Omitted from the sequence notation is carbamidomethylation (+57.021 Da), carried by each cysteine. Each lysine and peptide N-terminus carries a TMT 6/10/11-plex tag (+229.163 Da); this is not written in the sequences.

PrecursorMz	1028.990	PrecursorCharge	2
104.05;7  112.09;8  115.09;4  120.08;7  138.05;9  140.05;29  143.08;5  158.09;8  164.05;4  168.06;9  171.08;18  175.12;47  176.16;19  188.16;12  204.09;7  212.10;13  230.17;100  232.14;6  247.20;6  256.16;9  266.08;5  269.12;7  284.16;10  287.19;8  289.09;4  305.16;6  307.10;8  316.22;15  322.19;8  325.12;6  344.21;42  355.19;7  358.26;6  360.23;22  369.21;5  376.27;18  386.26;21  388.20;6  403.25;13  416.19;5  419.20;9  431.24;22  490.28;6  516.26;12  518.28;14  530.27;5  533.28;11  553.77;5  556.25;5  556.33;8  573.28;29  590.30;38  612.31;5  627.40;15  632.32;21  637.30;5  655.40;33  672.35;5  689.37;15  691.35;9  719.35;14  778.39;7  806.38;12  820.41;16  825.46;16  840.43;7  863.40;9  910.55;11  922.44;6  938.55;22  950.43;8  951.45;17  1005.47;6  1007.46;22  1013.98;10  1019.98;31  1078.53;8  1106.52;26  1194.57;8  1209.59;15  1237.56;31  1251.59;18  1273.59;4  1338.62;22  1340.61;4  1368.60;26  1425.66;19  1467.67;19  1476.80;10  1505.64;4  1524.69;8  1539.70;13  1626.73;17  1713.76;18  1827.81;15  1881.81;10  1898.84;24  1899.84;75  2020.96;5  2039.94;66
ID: NSSNSSGSGVMMVGPNFR
Match probability: 0.99
Modified residues: only the fixed ones | Backbone bonds with an ion: 16 of 17 | Taxon: Nematostella vectensis | Observed mass: 2055.965 Da
Ions assigned:
mz,ion
104.05,imm. M
112.09,imm. R-NH3
120.08,imm. F
158.09,y1-NH3
175.12,y1
212.10,int. PN
230.17,whole tag
269.12,int. GPN
305.16,y2-NH3
316.22,a1
322.19,y2
344.21,b1
403.25,a2
416.19,int. GPNF
419.20,y3-NH3
431.24,b2
490.28,a3
516.26,y4-NH3
518.28,b3
533.28,y4
573.28,y5-NH3
590.30,y5
632.32,b4
672.35,y6-NH3
689.37,y6
691.35,a5
719.35,b5
778.39,a6
806.38,b6
820.41,y7
863.40,b7
922.44,a8
950.43,b8
951.45,y8
1007.46,b9
1019.98,prec-H2O 2+
1078.53,a10
1106.52,b10
1194.57,y11
1237.56,b11
1251.59,y12
1338.62,y13
1340.61,a12
1368.60,b12
1425.66,y14
1467.67,b13
1524.69,b14
1539.70,y15
1626.73,y16
1713.76,y17

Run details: Sample from Nematostella vectensis. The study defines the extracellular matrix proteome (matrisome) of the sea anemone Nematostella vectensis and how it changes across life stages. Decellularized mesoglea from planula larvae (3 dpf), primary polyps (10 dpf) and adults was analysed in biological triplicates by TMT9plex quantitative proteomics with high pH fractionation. Conditions of this sample: material: decellularized mesoglea (extracellular matrix). The protein sample was treated with trypsin for digestion. Data acquired on Q Exactive.